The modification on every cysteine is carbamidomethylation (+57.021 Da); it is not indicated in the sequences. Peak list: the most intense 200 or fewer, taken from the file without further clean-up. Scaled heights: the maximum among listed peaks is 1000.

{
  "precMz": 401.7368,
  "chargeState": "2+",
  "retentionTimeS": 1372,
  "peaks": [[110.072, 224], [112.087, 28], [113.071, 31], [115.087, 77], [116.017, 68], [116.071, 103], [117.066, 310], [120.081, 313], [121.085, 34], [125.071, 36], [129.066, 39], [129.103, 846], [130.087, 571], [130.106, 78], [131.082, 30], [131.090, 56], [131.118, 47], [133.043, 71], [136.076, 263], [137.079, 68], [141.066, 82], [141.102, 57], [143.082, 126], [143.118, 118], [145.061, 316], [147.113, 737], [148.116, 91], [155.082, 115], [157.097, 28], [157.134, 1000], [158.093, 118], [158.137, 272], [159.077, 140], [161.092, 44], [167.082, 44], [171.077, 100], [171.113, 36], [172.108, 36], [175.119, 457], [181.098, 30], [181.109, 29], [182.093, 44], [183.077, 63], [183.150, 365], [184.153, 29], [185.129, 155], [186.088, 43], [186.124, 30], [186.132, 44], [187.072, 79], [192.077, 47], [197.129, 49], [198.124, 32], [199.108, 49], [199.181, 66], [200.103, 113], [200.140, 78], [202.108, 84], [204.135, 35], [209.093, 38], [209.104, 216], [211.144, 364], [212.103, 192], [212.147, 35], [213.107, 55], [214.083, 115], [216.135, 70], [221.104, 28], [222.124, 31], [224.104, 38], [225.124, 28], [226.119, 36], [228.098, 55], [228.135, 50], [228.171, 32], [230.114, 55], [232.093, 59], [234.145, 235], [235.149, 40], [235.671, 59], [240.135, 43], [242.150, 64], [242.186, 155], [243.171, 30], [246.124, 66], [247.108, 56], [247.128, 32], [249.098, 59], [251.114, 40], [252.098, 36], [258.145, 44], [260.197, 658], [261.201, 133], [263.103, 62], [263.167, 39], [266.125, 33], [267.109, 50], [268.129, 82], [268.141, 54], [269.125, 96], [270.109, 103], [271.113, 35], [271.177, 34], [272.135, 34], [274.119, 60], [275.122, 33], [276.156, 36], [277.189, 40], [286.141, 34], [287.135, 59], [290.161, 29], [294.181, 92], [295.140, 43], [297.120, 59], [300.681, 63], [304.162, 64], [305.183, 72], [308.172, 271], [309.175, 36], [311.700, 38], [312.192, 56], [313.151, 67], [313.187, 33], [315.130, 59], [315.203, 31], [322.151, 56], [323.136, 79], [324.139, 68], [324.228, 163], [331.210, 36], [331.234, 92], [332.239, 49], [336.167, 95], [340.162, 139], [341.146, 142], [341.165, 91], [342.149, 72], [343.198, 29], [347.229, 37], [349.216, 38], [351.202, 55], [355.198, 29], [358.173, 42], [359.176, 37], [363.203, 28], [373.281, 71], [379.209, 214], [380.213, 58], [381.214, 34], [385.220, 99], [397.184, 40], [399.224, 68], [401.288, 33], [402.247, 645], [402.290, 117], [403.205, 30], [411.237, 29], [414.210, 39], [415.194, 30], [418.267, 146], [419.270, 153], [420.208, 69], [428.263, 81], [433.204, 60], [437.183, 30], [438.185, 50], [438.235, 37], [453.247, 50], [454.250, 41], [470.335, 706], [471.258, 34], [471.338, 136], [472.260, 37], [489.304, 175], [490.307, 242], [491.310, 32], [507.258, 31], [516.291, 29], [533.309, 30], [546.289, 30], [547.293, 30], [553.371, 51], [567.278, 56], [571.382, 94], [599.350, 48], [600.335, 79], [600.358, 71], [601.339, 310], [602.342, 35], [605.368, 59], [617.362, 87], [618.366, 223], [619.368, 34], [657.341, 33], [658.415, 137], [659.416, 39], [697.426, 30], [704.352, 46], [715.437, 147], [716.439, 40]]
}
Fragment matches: [(129.10, "y1-H2O"), (147.11, "y1"), (470.34, "y4"), (260.20, "y2"), (130.09, "y1-NH3"), (145.06, "b2"), (117.07, "a2"), (324.23, "PIL internal"), (242.19, "y2-H2O"), (715.44, "y7"), (658.42, "y6"), (471.34, "y4 isotope"), (261.20, "y2 isotope"), (214.08, "b3-H2O"), (571.38, "y5"), (294.18, "TPI-H2O internal"), (148.12, "y1 isotope"), (268.13, "STP-H2O internal"), (130.11, "y1-H2O isotope"), (373.28, "y3"), (399.22, "STPI internal"), (315.13, "b4-H2O"), (232.09, "b3"), (235.67, "y4++"), (312.19, "TPI internal"), (131.09, "y1-NH3 isotope"), (553.37, "y5-H2O"), (277.19, "y5-H2O++"), (716.44, "y7 isotope"), (659.42, "y6 isotope"), (349.22, "y7-H2O++"), (286.14, "STP internal"), (243.17, "y2-NH3"), (697.43, "y7-H2O")]
Shortlist:
- SGSTPILK | 0.99
Elemental formula: C35H63N9O12; Calculated monoisotopic mass: 801.4596 Da; Precursor error: -0.7 ppm; Explained intensity: 31%; Bond coverage: 7 of 7; Species: Mus musculus; Observed mass: 801.459 Da; Order not shown by the fragments: none
Likely also present: AHVAPCFDASK [z=3] - b2 209.10, y2 234.15, y3 305.18, b3 308.17, b4 379.21, y4 420.21, y5 567.28

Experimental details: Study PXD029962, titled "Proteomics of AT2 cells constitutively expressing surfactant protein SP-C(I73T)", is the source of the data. The specimen is from Mus musculus. Conditions of this sample: strain: C57BL/6J; material: isolated lung alveolar type 2 cells; genotype: wild type (WT/CreERT). Proteolysis: trypsin. Measured on Q Exactive HF (HCD).